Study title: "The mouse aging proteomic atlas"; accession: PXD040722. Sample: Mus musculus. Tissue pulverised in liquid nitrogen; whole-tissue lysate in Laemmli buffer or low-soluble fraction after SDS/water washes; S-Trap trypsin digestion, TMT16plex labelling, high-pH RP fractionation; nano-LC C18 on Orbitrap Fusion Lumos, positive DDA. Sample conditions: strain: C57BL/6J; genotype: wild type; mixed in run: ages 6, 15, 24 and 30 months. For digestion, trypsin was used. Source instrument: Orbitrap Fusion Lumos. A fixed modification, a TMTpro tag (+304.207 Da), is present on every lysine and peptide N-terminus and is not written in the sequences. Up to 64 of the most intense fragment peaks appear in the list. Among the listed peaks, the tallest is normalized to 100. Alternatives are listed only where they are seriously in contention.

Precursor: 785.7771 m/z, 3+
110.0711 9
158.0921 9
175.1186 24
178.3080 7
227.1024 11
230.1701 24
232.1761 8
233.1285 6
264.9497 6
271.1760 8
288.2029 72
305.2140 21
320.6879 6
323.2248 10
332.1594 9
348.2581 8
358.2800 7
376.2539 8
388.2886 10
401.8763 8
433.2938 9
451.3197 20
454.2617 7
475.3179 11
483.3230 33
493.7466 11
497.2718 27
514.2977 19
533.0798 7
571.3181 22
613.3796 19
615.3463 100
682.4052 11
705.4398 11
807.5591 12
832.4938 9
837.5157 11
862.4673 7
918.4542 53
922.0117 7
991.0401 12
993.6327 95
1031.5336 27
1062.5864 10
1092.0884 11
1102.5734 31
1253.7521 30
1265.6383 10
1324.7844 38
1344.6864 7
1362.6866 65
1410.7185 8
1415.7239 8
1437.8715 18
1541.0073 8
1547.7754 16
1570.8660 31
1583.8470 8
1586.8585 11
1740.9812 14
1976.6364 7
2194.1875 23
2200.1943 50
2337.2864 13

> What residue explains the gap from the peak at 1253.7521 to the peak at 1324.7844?
Measured gap 71.0323 versus residue mass 71.0371: a match to alanine (A).

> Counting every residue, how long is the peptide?
Length: 16 residues.

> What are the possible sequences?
{"AKGQPYAITSDTPELR": 0.99}

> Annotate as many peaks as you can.
* 175.1186 = y1
* 288.2029 = y2
* 514.2977 = y4
* 615.3463 = y5
* 918.4542 = y8
* 1031.5336 = y9
* 1102.5734 = y10
* 1265.6383 = y11
* 1362.6866 = y12
* 1547.7754 = y14
* 376.2539 = b1
* 433.2938 = b3(2+)
* 993.6327 = b4
* 1253.7521 = b6
* 1324.7844 = b7
* 1437.8715 = b8
* 1740.9812 = b11
* 158.0921 = y1-NH3
* 271.1760 = y2-NH3
* 497.2718 = y4-NH3
* 1344.6864 = y12-H2O
* 348.2581 = a1
* 227.1024 = internal PE
* 332.1594 = internal PYA
* 305.2140 = cleaved tag

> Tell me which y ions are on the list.
y1, y2, y4, y5, y8, y9, y10, y11, y12 and y14.

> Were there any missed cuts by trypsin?
Yes; the enzyme missed 1, after K2.

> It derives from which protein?
Nebulin (Neb, A0A571BF58), residues 103 to 118; it is shared, with other genes numbering 1.